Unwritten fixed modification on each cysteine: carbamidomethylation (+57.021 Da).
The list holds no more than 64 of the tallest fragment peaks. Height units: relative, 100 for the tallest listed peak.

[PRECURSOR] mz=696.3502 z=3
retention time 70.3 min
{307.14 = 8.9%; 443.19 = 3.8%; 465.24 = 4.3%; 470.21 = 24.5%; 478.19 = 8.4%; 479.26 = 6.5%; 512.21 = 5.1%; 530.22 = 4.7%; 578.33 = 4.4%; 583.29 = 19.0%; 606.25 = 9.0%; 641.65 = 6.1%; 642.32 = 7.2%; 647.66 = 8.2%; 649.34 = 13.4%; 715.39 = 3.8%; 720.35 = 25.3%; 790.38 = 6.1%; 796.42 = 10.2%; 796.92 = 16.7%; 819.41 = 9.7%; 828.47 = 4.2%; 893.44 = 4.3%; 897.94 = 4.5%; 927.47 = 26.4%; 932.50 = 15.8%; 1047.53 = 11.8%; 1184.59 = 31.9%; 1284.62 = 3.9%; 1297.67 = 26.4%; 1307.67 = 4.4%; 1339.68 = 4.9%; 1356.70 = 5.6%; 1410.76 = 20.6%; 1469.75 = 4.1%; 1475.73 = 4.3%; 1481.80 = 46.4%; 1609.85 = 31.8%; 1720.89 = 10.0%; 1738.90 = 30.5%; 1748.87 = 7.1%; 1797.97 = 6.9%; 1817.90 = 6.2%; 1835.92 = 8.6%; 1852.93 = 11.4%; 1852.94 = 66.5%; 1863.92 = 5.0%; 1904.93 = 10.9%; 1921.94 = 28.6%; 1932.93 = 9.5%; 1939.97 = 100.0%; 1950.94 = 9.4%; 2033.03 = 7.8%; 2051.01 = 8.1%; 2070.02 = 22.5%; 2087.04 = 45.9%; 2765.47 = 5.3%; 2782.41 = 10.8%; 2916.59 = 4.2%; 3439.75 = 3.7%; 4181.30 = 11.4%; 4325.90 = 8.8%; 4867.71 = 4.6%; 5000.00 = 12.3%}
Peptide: FSNEQALLHDLVHIYCK (confident)
PTMs: only the fixed ones; Precursor mass error: -0.9 ppm; Matched intensity: 70%; Backbone bonds with an ion: 15 of 16; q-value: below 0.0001; Neutral mass: 2086.029 Da
Peak assignments:
ion	m/z
y2	307.14
NEQA internal	443.19
HDLV internal	465.24
y3	470.21
b4	478.19
LLHD internal	479.26
y4	583.29
b5	606.25
y10++	649.34
y5	720.35
b7	790.38
y13-H2O++	796.42
y13-NH3++	796.92
y6	819.41
y7	932.50
y8	1047.53
y9	1184.59
y10	1297.67
y11	1410.76
y12	1481.80
y13	1609.85
y14-H2O	1720.89
y14	1738.90
y15-NH3	1835.92
y15	1852.94
y16-H2O	1921.94
y16	1939.97
precursor	2087.04

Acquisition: Source species: Adineta vaga. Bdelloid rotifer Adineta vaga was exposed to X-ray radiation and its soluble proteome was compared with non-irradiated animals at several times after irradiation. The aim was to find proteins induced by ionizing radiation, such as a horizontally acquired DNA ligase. Recorded for this sample: material: whole animal soluble protein extract. Protein cleavage by trypsin. Mass spectrometer used: timsTOF Pro.